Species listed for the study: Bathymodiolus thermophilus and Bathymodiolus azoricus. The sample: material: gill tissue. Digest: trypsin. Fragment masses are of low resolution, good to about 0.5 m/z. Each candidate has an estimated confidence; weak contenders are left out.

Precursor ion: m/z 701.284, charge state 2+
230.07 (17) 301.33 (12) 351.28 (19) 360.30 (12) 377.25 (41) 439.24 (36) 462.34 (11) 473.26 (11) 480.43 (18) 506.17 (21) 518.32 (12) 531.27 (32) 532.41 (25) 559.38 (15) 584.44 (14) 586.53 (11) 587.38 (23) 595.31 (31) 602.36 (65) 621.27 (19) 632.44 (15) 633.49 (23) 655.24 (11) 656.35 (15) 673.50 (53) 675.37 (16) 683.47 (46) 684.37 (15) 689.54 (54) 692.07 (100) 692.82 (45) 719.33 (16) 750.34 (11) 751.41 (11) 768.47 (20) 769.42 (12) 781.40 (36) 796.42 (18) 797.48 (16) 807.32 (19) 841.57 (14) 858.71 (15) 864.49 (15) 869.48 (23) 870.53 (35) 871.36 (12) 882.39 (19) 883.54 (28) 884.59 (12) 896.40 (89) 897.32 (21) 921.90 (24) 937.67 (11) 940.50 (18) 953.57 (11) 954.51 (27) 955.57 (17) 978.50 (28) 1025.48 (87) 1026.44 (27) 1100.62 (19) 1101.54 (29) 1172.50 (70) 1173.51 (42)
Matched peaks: y3+ (351.28); y4+ (480.43); y5+ (595.31); y6+ (781.40); y7+ (896.40); y8+ (1025.48); y9+ (1172.50); b2+ (230.07); b3+ (377.25); b4+ (506.17); b5+ (621.27); b6+ (807.32); parent-H2O++ (692.07); y7+ isotope (897.32); y8+ isotope (1026.44); y9+ isotope (1173.51)
Peptide: NDFEDWDEFGK
Estimated confidence: 0.99
Elemental formula: C63H80N14O23
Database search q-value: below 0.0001